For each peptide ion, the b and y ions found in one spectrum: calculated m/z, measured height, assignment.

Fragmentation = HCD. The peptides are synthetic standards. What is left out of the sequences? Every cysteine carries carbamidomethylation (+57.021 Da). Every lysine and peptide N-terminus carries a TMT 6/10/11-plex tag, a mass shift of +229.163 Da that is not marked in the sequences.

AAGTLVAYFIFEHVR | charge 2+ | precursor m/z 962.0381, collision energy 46
175.119	65	y1
274.187	17	y2
301.207	100	b1
372.244	43	b2
411.246	53	y3
429.266	38	b3
530.314	69	b4
540.289	7	y4
643.398	78	b5
687.357	7	y5
742.466	43	b6
800.441	5	y6
813.503	60	b7
947.510	3	y7
976.567	18	b8
1123.635	8	b9
1181.610	4	y9

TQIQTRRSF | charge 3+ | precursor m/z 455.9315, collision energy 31
331.218	6	b1
459.276	100	b2
518.288	6	y8(2+)
572.361	29	b3

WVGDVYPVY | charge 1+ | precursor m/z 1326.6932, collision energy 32
378.202	4	y3
416.250	20	b1
515.318	14	b2
541.266	2	y4
572.339	5	b3
687.366	100	b4
786.435	52	b5
949.498	47	b6
1046.551	4	b7
1145.619	5	b8

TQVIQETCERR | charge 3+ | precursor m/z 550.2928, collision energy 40
175.119	96	y1
230.635	5	y3(2+)
310.650	3	y4(2+)
331.218	24	b1
361.174	22	y5(2+)
425.695	2	y6(2+)
459.276	100	b2
489.725	2	y7(2+)
546.267	4	y8(2+)
558.345	92	b3
595.801	5	y9(2+)
620.293	3	y4
659.830	7	y10(2+)
671.429	28	b4
721.341	7	y5
737.880	6	b10(2+)
799.488	11	b5
850.384	4	y6
1091.526	5	y8
1318.651	4	y10

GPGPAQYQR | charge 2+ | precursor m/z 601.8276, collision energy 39
175.119	89	y1
287.192	78	b1
303.178	9	y2
381.698	3	y6(2+)
384.244	3	b2
441.266	66	b3
458.735	14	y8(2+)
466.241	10	y3
538.319	5	b4
594.299	9	y4
609.356	67	b5
665.337	4	y5
737.414	100	b6
762.389	19	y6
819.411	14	y7
900.478	37	b7
916.464	59	y8
1028.536	33	b8

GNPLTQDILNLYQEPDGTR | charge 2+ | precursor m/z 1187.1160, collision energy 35
175.119	25	y1
276.167	2	y2
287.192	20	b1
333.188	100	y3
401.235	59	b2
498.287	12	b3
545.268	48	y5
611.371	25	b4
674.310	6	y6
712.419	17	b5
802.369	8	y7
840.478	8	b6
938.476	5	y16(2+)
955.505	55	b7
965.432	15	y8
1068.589	20	b8
1078.516	8	y9
1181.673	16	b9
1192.559	16	y10
1295.716	15	b10
1305.643	15	y11
1408.800	8	b11
1418.727	29	y12
1533.754	10	y13
1571.863	4	b12
1661.813	6	y14
1699.922	4	b13
1762.861	9	y15
1828.964	4	b14
1875.945	3	y16
1972.997	7	y17

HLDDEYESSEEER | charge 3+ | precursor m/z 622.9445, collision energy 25
175.119	5	y1
240.660	1	b2(2+)
298.174	11	b3(2+)
304.162	9	y2
325.143	3	y5(2+)
355.687	35	b4(2+)
367.229	7	b1
368.659	4	y6(2+)
420.208	89	b5(2+)
433.204	12	y3
480.313	5	b2
501.740	47	b6(2+)
514.712	7	y8(2+)
562.247	15	y4
566.261	49	b7(2+)
595.340	9	b3
609.777	12	b8(2+)
649.279	35	y5
710.367	14	b4
717.815	1	b10(2+)
736.311	100	y6
782.336	1	b11(2+)
839.410	73	b5
865.353	62	y7
1002.473	20	b6
1028.417	21	y8
1131.516	7	b7
1157.459	3	y9
1272.486	2	y10

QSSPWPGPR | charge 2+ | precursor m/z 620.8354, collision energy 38
175.119	33	y1
272.172	13	y2
329.193	8	y3
358.229	79	b1
426.246	66	y4
445.261	38	b2
532.293	100	b3
629.346	7	b4
709.378	31	y6
796.410	16	y7
815.425	61	b5
883.442	33	y8
969.499	10	b7

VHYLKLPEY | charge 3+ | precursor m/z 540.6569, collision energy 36
182.081	8	y1
233.652	12	b2(2+)
311.124	3	y2
315.184	19	b3(2+)
329.239	22	b1
371.726	9	b4(2+)
408.177	23	y3
466.298	67	b2
521.261	4	y4
550.355	100	b5(2+)
606.897	37	b6(2+)
629.361	23	b3
719.945	6	b8(2+)
742.445	8	b4
878.518	11	y5
991.603	4	y6

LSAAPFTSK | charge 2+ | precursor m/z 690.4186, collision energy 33
343.254	61	b1
376.276	21	y1
404.742	4	y5(2+)
430.286	33	b2
440.260	1	y6(2+)
463.308	20	y2
501.323	55	b3
564.355	16	y3
572.361	100	b4
669.413	2	b5
711.424	6	y4
808.477	71	y5
816.482	4	b6
879.514	17	y6
917.529	4	b7
950.551	8	y7
1004.561	2	b8
1037.583	24	y8

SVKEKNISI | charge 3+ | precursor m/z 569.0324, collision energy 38
132.102	17	y1
219.134	42	y2
317.202	92	b1
387.268	42	b3(2+)
416.271	42	b2
451.789	100	b4(2+)
630.418	33	b5(2+)
645.413	50	y7(2+)
687.440	58	b6(2+)
694.948	67	y8(2+)
743.982	25	b7(2+)
803.519	50	y5
902.571	8	b4
932.561	25	y6

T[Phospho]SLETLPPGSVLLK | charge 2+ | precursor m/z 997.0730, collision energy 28
376.276	18	y1
411.184	16	b1
489.360	8	y2
498.216	3	b2
520.339	3	y8(2+)
602.444	7	y3
611.300	6	b3
701.512	2	y4
740.343	13	b4
788.544	2	y5
841.391	5	b5
845.566	4	y6
942.619	9	y7
954.475	32	b6
1039.671	100	y8
1051.527	1	b7
1152.755	6	y9
1253.803	6	y10
1382.846	4	y11
1495.930	1	y12
1582.962	4	y13
1617.870	1	b13

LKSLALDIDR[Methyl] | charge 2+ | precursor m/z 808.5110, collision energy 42
189.135	100	y1
304.162	5	y2
343.254	14	b1
417.246	58	y3
486.336	12	b5(2+)
532.273	4	y4
542.878	4	b6(2+)
600.392	34	b7(2+)
637.388	1	y9(2+)
645.357	2	y5
700.512	8	b2
714.447	4	b9(2+)
716.394	2	y6
787.544	6	b3
829.478	2	y7
900.628	6	b4
916.510	4	y8
971.665	6	b5
1084.749	2	b6
1199.776	11	b7
1273.768	3	y9
1427.887	4	b9